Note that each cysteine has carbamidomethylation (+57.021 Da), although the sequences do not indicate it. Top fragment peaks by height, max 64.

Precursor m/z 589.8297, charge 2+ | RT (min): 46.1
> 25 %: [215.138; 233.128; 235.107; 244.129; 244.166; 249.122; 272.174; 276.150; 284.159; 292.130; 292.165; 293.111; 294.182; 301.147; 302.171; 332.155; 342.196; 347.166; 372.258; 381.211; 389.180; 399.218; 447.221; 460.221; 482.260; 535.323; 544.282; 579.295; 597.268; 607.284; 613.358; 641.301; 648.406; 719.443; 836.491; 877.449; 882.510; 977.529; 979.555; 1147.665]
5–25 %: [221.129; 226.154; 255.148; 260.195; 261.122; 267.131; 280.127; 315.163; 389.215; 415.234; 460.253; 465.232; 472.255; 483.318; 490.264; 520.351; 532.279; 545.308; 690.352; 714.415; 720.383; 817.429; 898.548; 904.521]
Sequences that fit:
1) QAPYAGAFLLK - near certain, 99%
Modifications: none; Molecular formula: C57H87N13O14; Calculated mass: 1177.6495 Da; Share of listed intensity explained: 17%; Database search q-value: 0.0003; Neutral mass: 1177.645 Da
Fragment assignments: 260.20 = y2; 280.13 = b3-NH3; 460.22 = b4; 520.35 = y4; 641.30 = b7-H2O; 648.41 = y6; 719.44 = y7; 882.51 = y8; 979.56 = y9

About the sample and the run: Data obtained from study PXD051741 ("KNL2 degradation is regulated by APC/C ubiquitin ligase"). This one is from Arabidopsis thaliana. Recorded for this sample: extract: IgG bead affinity purification, in-gel tryptic digest. Digestion was done with trypsin. MS used: maXis.